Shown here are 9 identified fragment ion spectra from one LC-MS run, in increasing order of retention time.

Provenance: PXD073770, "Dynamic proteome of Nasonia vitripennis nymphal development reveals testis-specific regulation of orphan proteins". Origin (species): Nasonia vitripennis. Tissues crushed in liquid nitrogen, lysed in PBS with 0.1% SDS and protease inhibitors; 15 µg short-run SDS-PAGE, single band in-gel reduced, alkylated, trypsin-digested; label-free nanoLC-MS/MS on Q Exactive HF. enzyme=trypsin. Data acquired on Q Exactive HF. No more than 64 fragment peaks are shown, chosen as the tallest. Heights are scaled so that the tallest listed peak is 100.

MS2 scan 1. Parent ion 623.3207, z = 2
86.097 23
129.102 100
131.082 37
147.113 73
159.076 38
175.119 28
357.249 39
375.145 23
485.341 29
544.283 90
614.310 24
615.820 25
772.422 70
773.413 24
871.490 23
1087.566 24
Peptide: SATDVDGDKPIK - 0.99
Mods: none
Chemical formula: C52H88N14O21
Calculated mass: 1244.6248 Da
Matched intensity: 89%
Measured neutral mass: 1244.627 Da
Residues the ladder does not order: S1-A2, T3-D4, D6-D8, P10-I11
Matched peaks: 86.097 is immonium L/I | 129.102 is y1-H2O | 131.082 is a2 | 147.113 is y1 | 159.076 is b2 | 357.249 is y3 | 375.145 is b4 | 485.341 is y4 | 544.283 is y10^2 | 614.310 is precursor-H2O^2 | 772.422 is y7 | 871.490 is y8 | 1087.566 is y10

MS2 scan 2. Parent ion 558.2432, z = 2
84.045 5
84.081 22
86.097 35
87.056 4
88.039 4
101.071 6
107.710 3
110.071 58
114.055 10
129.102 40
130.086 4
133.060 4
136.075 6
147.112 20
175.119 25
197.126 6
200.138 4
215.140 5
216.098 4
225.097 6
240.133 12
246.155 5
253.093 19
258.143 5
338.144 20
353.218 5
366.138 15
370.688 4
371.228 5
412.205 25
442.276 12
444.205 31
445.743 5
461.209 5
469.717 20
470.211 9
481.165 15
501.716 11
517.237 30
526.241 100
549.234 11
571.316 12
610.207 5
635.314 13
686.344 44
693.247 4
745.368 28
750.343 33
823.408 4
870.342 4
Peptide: [+42.0106]-ADHDEM[+15.9949]IAR - 0.99
Mods: acetylation on the N-terminus and oxidation on M6
Chemical formula: C44H70N14O18S
Calculated mass: 1114.4713 Da
Matched intensity: 66%
Protein: NSFL1 cofactor p47 (100116785, A0A7M7G2F7)
Taxon: Nasonia vitripennis
Measured neutral mass: 1114.472 Da
Residues the ladder does not order: M6-I7
Matched peaks: 84.045 is immonium E-H2O | 86.097 is immonium L/I | 88.039 is immonium D | 110.071 is immonium H | 114.055 is b1 | 175.119 is y1 | 246.155 is y2 | 338.144 is a3 | 366.138 is b3 | 412.205 is y7-CH4SO^2 | 442.276 is y4-CH4SO | 444.205 is y7^2 | 469.717 is y8-CH4SO^2 | 481.165 is b4 | 501.716 is y8^2 | 526.241 is precursor-CH4SO^2 | 549.234 is precursor-H2O^2 | 571.316 is y5-CH4SO | 610.207 is b5 | 635.314 is y5 | 686.344 is y6-CH4SO | 693.247 is b6-CH4SO | 750.343 is y6 | 823.408 is y7-CH4SO

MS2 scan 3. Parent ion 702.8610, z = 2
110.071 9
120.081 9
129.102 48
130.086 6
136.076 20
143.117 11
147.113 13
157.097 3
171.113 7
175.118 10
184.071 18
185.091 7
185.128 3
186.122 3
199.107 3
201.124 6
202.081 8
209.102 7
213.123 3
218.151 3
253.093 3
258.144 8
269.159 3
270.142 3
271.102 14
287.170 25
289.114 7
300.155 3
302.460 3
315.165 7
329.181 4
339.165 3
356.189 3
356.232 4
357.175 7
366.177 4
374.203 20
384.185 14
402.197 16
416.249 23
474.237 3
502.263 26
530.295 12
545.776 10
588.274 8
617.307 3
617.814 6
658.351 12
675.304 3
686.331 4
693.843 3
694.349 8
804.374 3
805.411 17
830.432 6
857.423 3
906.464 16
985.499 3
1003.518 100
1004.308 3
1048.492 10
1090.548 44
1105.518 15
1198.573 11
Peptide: GSGLSPTFQNPTAK - 0.99
Mods: none
Chemical formula: C61H97N17O21
Calculated mass: 1403.7045 Da
Matched intensity: 74%
Measured neutral mass: 1403.707 Da
Residues the ladder does not order: G1-G3, P11-T12
Matched peaks: 120.081 is immonium F | 129.102 is y1-H2O | 130.086 is y1-NH3 | 143.117 is int. GL-CO | 147.113 is y1 | 157.097 is int. SP-CO | 171.113 is int. GL | 184.071 is b3-H2O | 185.091 is int. SP | 199.107 is int. PT | 201.124 is y2-NH3 | 202.081 is b3 | 218.151 is y2 | 258.144 is int. SGL | 270.142 is int. PTA | 287.170 is a4 | 315.165 is b4 | 374.203 is a5 | 384.185 is b5-H2O | 402.197 is b5 | 416.249 is y4 | 474.237 is int. PTFQ | 502.263 is y9^2 | 530.295 is y5 | 545.776 is y10^2 | 588.274 is int. PTFQN | 658.351 is y6 | 694.349 is precursor-NH3^2 | 805.411 is y7 | 906.464 is y8 | 985.499 is y9-H2O | 1003.518 is y9 | 1090.548 is y10

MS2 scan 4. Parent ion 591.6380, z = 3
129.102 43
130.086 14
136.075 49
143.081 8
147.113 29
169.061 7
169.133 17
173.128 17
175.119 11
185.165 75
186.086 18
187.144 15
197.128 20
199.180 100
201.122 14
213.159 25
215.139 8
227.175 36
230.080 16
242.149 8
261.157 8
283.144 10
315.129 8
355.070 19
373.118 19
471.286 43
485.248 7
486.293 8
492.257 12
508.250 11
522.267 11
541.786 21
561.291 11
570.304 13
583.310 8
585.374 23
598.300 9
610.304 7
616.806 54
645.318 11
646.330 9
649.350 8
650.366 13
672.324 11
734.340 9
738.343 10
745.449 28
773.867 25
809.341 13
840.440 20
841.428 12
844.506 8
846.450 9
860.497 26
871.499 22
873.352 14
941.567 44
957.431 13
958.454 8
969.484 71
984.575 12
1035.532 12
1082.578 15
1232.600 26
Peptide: LIANEPC[+57.0215]DPIKFNNK - 0.99
Mods: carbamidomethylation on C7
Chemical formula: C78H125N21O24S
Calculated mass: 1771.8927 Da
Matched intensity: 34%
Protein: Choline transporter-like protein (100123395, A0A7M7G8A4)
Taxon: Nasonia vitripennis
Measured neutral mass: 1771.892 Da
Residues the ladder does not order: N4-E5, P6-D8, P9-I10, F12-N13
Matched peaks: 129.102 is y1-H2O | 130.086 is y1-NH3 | 147.113 is y1 | 199.180 is a2 | 227.175 is b2 | 261.157 is y2 | 315.129 is int. ANE | 373.118 is int. PC[+57.0215]D | 522.267 is y4 | 616.806 is y10^2 | 650.366 is y5 | 672.324 is y11-H2O^2 | 738.343 is y12^2 | 773.867 is y13^2 | 860.497 is y7 | 1232.600 is y10

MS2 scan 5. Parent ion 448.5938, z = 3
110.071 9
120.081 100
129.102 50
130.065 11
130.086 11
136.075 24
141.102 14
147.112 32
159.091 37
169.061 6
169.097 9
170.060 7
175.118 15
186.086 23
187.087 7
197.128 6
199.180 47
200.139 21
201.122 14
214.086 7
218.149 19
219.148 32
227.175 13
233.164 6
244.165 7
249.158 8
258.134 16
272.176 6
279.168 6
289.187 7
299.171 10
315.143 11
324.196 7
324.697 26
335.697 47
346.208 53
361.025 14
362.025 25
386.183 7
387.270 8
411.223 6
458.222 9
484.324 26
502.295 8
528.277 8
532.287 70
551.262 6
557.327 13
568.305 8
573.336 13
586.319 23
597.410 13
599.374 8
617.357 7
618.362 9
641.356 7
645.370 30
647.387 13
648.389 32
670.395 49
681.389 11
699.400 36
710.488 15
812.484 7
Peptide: KITADGLLWGAAK - 0.99
Mods: none
Chemical formula: C62H102N16O17
Calculated mass: 1342.7609 Da
Matched intensity: 38%
Protein: Elongation factor 1-delta (100117276, A0A7M7LIX1)
Taxon: Nasonia vitripennis
Measured neutral mass: 1342.760 Da
Residues the ladder does not order: K1-G6
Matched peaks: 129.102 is y1-H2O | 130.086 is y1-NH3 | 147.112 is y1 | 159.091 is immonium W | 200.139 is y2-H2O | 201.122 is y2-NH3 | 218.149 is y2 | 258.134 is y5-NH3^2 | 289.187 is y3 | 315.143 is int. WGA | 346.208 is y4 | 386.183 is int. WGAA | 532.287 is y5 | 568.305 is b6-H2O | 586.319 is b6 | 645.370 is y6 | 681.389 is b7-H2O | 699.400 is b7 | 812.484 is b8

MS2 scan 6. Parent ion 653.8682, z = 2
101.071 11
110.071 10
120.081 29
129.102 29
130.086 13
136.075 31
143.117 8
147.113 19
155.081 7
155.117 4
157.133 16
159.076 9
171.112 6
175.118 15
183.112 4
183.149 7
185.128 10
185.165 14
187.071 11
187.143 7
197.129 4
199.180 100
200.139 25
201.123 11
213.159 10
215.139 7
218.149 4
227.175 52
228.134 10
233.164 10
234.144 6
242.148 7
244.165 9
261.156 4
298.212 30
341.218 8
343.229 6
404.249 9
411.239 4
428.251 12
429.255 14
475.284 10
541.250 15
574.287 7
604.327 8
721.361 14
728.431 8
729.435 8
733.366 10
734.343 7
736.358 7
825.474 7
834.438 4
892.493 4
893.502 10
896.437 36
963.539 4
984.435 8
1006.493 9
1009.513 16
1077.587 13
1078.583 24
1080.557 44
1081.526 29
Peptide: LIAIYEEAGISK - 0.99
Mods: none
Chemical formula: C60H99N13O19
Calculated mass: 1305.7180 Da
Matched intensity: 53%
Protein: Transaldolase (100115508, A0A7M7H4K4)
Taxon: Nasonia vitripennis
Measured neutral mass: 1305.722 Da
Residues the ladder does not order: G9-I10
Matched peaks: 129.102 is y1-H2O | 130.086 is y1-NH3 | 136.075 is immonium Y | 143.117 is int. GI-CO | 147.113 is y1 | 157.133 is int. IA-CO | 171.112 is int. GI | 183.112 is int. IS-H2O | 185.128 is int. IA | 199.180 is a2 | 201.123 is int. IS | 227.175 is b2 | 234.144 is y2 | 242.148 is int. AGI | 298.212 is b3 | 404.249 is y4 | 475.284 is y5 | 604.327 is y6 | 733.366 is y7 | 896.437 is y8 | 1009.513 is y9 | 1080.557 is y10

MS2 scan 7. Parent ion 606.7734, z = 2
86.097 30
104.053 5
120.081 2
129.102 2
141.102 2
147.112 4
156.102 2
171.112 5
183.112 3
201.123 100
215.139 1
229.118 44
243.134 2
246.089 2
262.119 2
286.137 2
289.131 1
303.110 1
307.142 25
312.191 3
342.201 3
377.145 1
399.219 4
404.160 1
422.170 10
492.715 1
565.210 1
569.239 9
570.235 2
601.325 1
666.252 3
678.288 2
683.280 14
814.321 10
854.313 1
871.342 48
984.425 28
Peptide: DILGMNFDC[+57.0215]K - 0.99
Mods: carbamidomethylation on C9
Chemical formula: C51H81N13O17S2
Calculated mass: 1211.5315 Da
Matched intensity: 94%
Measured neutral mass: 1211.532 Da
Residues the ladder does not order: D1-I2
Matched peaks: 86.097 is immonium L/I | 104.053 is immonium M | 120.081 is immonium F | 129.102 is y1-H2O | 147.112 is y1 | 171.112 is int. LG | 201.123 is a2 | 229.118 is b2 | 246.089 is int. MN | 262.119 is int. NF | 289.131 is y2-H2O | 303.110 is int. GMN | 307.142 is y2 | 342.201 is b3 | 377.145 is int. NFD | 399.219 is b4 | 404.160 is y3-H2O | 422.170 is y3 | 492.715 is y8^2 | 569.239 is y4 | 666.252 is y5-NH3 | 683.280 is y5 | 814.321 is y6 | 854.313 is y7-NH3 | 871.342 is y7 | 984.425 is y8

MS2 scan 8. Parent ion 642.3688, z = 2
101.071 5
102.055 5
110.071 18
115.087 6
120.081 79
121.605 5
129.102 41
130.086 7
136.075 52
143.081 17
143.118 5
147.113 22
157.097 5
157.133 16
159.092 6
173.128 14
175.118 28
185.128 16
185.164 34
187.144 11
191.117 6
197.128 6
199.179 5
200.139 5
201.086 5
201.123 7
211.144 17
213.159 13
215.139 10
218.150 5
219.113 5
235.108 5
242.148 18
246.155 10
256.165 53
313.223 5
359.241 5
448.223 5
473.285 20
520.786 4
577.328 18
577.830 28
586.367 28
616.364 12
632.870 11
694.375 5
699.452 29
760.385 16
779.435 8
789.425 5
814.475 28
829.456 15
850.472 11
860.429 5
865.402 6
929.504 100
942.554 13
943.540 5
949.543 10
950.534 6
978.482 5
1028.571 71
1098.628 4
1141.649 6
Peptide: AAIVDDLLNLAR - 0.99
Mods: none
Chemical formula: C56H98N16O18
Calculated mass: 1282.7245 Da
Matched intensity: 38%
Protein: Aminopeptidase N (A0A7M7QIJ2)
Taxon: Nasonia vitripennis
Measured neutral mass: 1282.723 Da
Residues the ladder does not order: none
Matched peaks: 115.087 is a2 | 143.081 is b2 | 175.118 is y1 | 246.155 is y2 | 256.165 is b3 | 359.241 is y3 | 473.285 is y4 | 586.367 is y5 | 699.452 is y6 | 814.475 is y7 | 929.504 is y8 | 1028.571 is y9 | 1141.649 is y10

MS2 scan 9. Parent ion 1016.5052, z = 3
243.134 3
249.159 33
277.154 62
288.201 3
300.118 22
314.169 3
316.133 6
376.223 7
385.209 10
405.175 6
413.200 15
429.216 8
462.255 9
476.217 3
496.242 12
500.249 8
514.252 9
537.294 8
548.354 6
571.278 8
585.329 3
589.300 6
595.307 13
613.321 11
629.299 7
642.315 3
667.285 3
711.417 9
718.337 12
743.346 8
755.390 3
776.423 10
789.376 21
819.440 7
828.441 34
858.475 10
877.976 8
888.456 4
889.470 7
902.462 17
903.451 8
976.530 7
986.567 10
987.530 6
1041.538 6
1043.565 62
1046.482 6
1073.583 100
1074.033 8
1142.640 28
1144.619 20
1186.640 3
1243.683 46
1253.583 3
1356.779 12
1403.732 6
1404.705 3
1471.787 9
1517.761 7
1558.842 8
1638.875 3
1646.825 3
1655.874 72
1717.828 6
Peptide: AFADALEAIPM[+15.9949]ALAENC[+57.0215]GLPSINSLSEVK - 0.99
Mods: oxidation on M11 and carbamidomethylation on C17
Chemical formula: C132H215N33O45S2
Calculated mass: 3046.4991 Da
Matched intensity: 36%
Protein: T-complex protein 1 subunit epsilon (100115898, A0A7M7G6V9)
Taxon: Nasonia vitripennis
Measured neutral mass: 3046.494 Da
Residues the ladder does not order: A1-D4, P10-L13, G18-L19, S21-I22, N23-L25, S26-K29
Matched peaks: 314.169 is int. ALE | 316.133 is int. PM[+15.9949]A | 385.209 is int. ALEA | 405.175 is b4 | 429.216 is int. AIPM[+15.9949] | 462.255 is y4 | 476.217 is b5 | 537.294 is y10^2 | 571.278 is b6-H2O | 585.329 is y11-NH3^2 | 589.300 is b6 | 629.299 is int. PM[+15.9949]ALAE | 718.337 is b7 | 776.423 is y7 | 789.376 is b8 | 902.462 is b9 | 976.530 is y9 | 1073.583 is y10 | 1243.683 is y12 | 1403.732 is y13 | 1517.761 is y14 | 1646.825 is y15 | 1717.828 is y16